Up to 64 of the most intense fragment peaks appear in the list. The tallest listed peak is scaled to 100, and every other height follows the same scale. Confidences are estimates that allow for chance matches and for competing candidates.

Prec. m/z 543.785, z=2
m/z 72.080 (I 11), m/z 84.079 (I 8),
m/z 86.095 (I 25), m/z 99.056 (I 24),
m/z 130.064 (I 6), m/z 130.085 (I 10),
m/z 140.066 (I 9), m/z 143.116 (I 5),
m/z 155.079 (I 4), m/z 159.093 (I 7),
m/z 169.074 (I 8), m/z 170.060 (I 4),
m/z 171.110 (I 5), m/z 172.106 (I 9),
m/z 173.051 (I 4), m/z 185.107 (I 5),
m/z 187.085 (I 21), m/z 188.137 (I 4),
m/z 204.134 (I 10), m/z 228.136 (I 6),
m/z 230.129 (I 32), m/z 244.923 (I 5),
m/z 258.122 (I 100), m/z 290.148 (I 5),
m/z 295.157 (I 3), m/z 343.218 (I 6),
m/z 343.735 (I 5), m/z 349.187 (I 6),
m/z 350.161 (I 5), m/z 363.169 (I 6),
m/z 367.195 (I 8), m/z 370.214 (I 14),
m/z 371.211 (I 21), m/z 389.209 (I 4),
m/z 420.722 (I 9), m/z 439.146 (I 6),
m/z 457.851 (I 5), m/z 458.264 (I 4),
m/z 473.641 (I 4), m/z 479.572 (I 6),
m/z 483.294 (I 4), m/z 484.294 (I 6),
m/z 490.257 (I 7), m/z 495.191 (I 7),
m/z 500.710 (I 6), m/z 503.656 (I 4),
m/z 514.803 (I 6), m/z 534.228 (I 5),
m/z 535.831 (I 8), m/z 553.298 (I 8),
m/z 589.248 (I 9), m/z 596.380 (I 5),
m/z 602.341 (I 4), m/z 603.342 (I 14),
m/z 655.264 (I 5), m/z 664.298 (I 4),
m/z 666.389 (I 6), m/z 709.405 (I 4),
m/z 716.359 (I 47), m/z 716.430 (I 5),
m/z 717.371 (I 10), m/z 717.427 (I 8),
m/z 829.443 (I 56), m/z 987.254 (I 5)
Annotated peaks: b2 258.122 | y7 829.443 | y6 716.359 | a2 230.129 | L/I immonium 86.095 | b3 371.211 | V immonium 72.080 | y1-NH3 130.085 | y2 204.134 | K-NH3 immonium 84.079 | y3 367.195 | y5 553.298 | W immonium 159.093 | y3-H2O 349.187 | a3 343.218
Peptide call: AWIYSVYGK (confidence 0.98)
Matched intensity: 52%
Cleavages seen: 5 of 8
Measured neutral mass: 1085.555 Da

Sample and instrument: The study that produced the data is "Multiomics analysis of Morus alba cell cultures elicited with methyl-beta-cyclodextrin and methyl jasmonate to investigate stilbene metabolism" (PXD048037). The sample was sourced from Morus alba. Digest: trypsin. The instrument in this experiment was 6550 iFunnel Q-TOF LC/MS; ions were fragmented by CID.